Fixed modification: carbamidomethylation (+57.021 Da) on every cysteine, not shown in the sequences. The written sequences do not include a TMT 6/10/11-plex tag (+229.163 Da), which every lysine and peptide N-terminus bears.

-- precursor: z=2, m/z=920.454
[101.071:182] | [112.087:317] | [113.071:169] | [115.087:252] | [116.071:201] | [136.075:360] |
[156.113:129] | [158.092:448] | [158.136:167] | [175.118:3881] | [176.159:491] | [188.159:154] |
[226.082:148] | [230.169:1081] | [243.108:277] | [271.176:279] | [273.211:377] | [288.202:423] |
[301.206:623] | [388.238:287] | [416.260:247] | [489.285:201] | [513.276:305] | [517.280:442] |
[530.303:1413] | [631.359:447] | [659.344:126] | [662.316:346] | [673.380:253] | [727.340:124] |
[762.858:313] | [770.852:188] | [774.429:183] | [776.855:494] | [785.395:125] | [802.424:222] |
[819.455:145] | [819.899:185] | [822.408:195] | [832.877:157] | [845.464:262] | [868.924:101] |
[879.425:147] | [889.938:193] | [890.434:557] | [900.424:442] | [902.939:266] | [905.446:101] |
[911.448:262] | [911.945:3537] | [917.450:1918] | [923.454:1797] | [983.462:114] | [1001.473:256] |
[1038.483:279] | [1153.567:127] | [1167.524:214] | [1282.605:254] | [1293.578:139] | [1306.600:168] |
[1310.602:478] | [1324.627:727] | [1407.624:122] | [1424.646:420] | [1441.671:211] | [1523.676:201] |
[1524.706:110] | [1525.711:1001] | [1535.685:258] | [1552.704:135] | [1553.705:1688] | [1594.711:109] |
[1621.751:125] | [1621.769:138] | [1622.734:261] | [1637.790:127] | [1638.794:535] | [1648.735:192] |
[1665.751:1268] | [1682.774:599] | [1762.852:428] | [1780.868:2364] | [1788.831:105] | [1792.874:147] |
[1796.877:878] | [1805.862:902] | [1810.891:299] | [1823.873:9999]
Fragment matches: 175.12 is y1 +R; 288.20 is y2 +I; 416.26 is y3 +Q; 530.30 is y4 +N; 659.34 is y5 +E; 822.41 is y6 +Y; 923.45 is y7 +T; 1038.48 is y8 +D; 1167.52 is y9 +E; 662.32 is y10++ +R; 301.21 is b1 +A; 388.24 is b2 +S; 517.28 is b3 +E; 673.38 is b4 +R; 802.42 is b5 +E; 917.45 is b6 +D; 1310.60 is b9 +TYE; 1424.65 is b10 +N; 1552.70 is b11 +Q; 776.86 is b11++; 158.09 is y1-NH3; 271.18 is y2-NH3; 513.28 is y4-NH3; 905.45 is y7-H2O; 1306.60 is y10-NH3; 785.40 is b5-NH3; 900.42 is b6-NH3; 1001.47 is b7-NH3; 1293.58 is b9-NH3; 1407.62 is b10-NH3; 1535.69 is b11-NH3; 273.21 is a1; 489.29 is a3; 774.43 is a5; 1282.61 is a9; 1524.71 is a11; 911.45 is precursor-H2O++; 911.95 is precursor-NH3++; 243.11 is internal-NQ; 101.07 is immonium Q; 112.09 is immonium R-NH3; 136.08 is immonium Y; 230.17 is whole tag
Best match: ASEREDTYENQIR
Conf.: near certain, 99%
Modifications: only the fixed ones
Elemental formula: C73[13C]4H123N22[15N]O29
Calculated monoisotopic mass: 1838.8962 Da
Explained intensity: 47%
Bonds covered: 12 of 12
Protein match: Tropomyosin (NEMVEDRAFT_v1g237239, Q6S5G5)
Measured neutral mass: 1838.893 Da

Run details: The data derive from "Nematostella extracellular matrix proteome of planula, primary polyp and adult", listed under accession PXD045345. Organism(s): Nematostella vectensis. Sample details: material: decellularized mesoglea (extracellular matrix). The proteins had been digested by trypsin. Instrument: Q Exactive.